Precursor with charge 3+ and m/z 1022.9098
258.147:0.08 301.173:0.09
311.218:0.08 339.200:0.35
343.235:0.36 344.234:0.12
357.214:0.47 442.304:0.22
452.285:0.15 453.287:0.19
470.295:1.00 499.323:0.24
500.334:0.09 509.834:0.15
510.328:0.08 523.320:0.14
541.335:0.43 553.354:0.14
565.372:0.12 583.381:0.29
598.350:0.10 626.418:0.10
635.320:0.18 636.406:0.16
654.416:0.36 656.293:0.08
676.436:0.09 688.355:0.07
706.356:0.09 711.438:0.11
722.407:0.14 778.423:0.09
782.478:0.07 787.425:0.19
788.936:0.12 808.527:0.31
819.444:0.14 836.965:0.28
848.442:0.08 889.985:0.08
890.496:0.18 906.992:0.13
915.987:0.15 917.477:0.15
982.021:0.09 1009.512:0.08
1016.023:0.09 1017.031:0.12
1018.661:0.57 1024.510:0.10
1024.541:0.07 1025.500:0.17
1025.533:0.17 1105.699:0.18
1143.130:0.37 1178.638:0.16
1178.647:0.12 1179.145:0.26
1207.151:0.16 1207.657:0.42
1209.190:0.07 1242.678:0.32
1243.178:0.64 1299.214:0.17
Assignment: GISVIIAGAGGAAHLPGMVASMSPLPVIGVPVK
Reliability: 99%
Monoisotopic mass: 3065.7134 Da; Protein match: N5-carboxyaminoimidazole ribonucleotide mutase (purE, A0A444VWL5); Protein positions: 56-88; Neutral mass: 3065.708 Da; Order not shown by the fragments: G1-S3, G10-L15, P16-M18, A20-S21, P24-L25, V27-I28, P31-K33
Peak annotations:
258.147:0.08(b3) 301.173:0.09(?)
311.218:0.08(?) 339.200:0.35(b4-H2O)
343.235:0.36(y3) 344.234:0.12(?)
357.214:0.47(b4) 442.304:0.22(y4)
452.285:0.15(b5-H2O) 453.287:0.19(?)
470.295:1.00(b5) 499.323:0.24(y5)
500.334:0.09(?) 509.834:0.15(y10 2+)
510.328:0.08(?) 523.320:0.14(?)
541.335:0.43(?) 553.354:0.14(y11 2+)
565.372:0.12(b6-H2O) 583.381:0.29(b6)
598.350:0.10(?) 626.418:0.10(?)
635.320:0.18(?) 636.406:0.16(b7-H2O)
654.416:0.36(b7) 656.293:0.08(?)
676.436:0.09(?) 688.355:0.07(?)
706.356:0.09(?) 711.438:0.11(b8)
722.407:0.14(?) 778.423:0.09(b18-H2O 2+)
782.478:0.07(b9) 787.425:0.19(b18 2+)
788.936:0.12(?) 808.527:0.31(y8)
819.444:0.14(?) 836.965:0.28(b19 2+)
848.442:0.08(?) 889.985:0.08(y18 2+)
890.496:0.18(?) 906.992:0.13(b21-H2O 2+)
915.987:0.15(b21 2+) 917.477:0.15(?)
982.021:0.09(?) 1009.512:0.08(?)
1016.023:0.09(b23-H2O 2+) 1017.031:0.12(?)
1018.661:0.57(y10) 1024.510:0.10(?)
1024.541:0.07(?) 1025.500:0.17(?)
1025.533:0.17(?) 1105.699:0.18(y11)
1143.130:0.37(y24 2+) 1178.638:0.16(b26 2+)
1178.647:0.12(y25 2+) 1179.145:0.26(y25 2+ iso1)
1207.151:0.16(y26 2+) 1207.657:0.42(y26 2+ iso1)
1209.190:0.07(?) 1242.678:0.32(y27 2+)
1243.178:0.64(y27 2+ iso1) 1299.214:0.17(y28 2+)

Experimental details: The sample analysed here came from Flavobacterium sp. F52. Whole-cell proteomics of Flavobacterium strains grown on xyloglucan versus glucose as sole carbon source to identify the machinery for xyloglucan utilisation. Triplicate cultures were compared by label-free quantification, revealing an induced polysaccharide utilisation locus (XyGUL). Sample conditions: strain: DSM2064 (UW101); material: whole cells; medium: minimal A medium with glucose. Digest: trypsin. Data acquired on Orbitrap Fusion.